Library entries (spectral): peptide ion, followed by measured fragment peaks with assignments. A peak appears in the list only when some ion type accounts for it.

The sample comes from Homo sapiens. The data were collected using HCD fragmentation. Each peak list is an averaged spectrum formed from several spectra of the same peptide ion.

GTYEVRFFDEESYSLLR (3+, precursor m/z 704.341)
| 120.080 | 999 | "immonium F";
| 136.075 | 302 | "immonium Y";
| 158.092 | 48 | "y1-NH3";
| 173.129 | 165 | "internal SL-CO";
| 175.120 | 229 | "y1";
| 183.113 | 34 | "internal SL-H2O";
| 199.070 | 34 | "internal ES-H2O";
| 201.122 | 113 | "internal SL";
| 211.107 | 35 | "internal EV-H2O";
| 217.081 | 68 | "internal ES";
| 229.118 | 53 | "internal EV";
| 245.077 | 59 | "internal DE";
| 267.150 | 238 | "internal FF-CO";
| 271.175 | 33 | "y2-NH3";
| 288.203 | 51 | "y2";
| 295.145 | 55 | "internal FF";
| 410.171 | 44 | "internal FFD";
| 488.316 | 53 | "y4";
| 614.267 | 77 | "b10-NH3++";
| 651.387 | 41 | "y5";
| 738.415 | 133 | "y6";
| 867.456 | 114 | "y7";
| 996.496 | 116 | "y8";
| 1111.527 | 258 | "y9";
| 1258.587 | 33 | "y10"
Estimated probability: 99%